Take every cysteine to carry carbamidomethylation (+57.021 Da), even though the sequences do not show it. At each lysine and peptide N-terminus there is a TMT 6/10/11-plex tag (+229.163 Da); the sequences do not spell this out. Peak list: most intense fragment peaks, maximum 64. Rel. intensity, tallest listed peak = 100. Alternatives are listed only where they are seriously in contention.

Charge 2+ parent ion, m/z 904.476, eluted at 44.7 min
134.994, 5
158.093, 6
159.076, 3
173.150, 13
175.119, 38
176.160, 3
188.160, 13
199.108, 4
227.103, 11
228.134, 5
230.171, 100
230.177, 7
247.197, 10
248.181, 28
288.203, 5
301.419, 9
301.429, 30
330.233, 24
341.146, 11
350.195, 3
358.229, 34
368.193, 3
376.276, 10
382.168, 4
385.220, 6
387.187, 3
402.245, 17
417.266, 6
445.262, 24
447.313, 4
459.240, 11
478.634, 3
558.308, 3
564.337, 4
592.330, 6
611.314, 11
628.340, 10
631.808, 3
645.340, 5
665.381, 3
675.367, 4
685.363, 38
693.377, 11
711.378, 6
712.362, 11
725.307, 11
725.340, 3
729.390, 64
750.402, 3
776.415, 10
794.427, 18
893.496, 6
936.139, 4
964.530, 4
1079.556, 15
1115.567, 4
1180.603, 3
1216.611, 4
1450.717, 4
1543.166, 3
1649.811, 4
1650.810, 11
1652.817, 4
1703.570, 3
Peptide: QSFTTVADTPENLR
Confidence in the match: 99%
Could also be: nothing close
PTMs: only the fixed ones | Share of listed intensity explained: 66% | Bonds covered: 12 of 13 | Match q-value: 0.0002 | Source protein: LIM zinc-binding domain-containing Nebulette (Nebl, Q9DC07) | Residues: 60-73
Annotation: y1 = 175.119; y2 = 288.203; y3 = 402.245; y5 = 628.340; y6 = 729.390; y10 = 1115.567; y11 = 1216.611; y13 = 1450.717; b1 = 358.229; b2 = 445.262; b3 = 592.330; b4 = 693.377; b5 = 794.427; b6 = 893.496; b7 = 964.530; b8 = 1079.556; b9 = 1180.603; y1-NH3 = 158.093; y3-NH3 = 385.220; y5-NH3 = 611.314; y6-H2O = 711.378; y6-NH3 = 712.362; b4-H2O = 675.367; b5-H2O = 776.415; a1 = 330.233; a2 = 417.266; a3 = 564.337; a4 = 665.381; int(TP) = 199.108; int(PE) = 227.103; int(NL) = 228.134; int(PEN) = 341.146; int(TVAD) = 387.187; cleaved tag = 230.171

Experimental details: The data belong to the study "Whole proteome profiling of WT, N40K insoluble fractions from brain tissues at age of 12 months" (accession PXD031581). The specimen is from Mus musculus. Sample details: run type: fraction series; material: hippocampus; time: 12 months of age; extract: RIPA-insoluble fraction (8 M urea, 2% SDS); tmt mix: wild type and N40K transgenic; fraction: 36. Proteins were digested with trypsin. MS2 spectra: HCD, acquired on Q Exactive HF.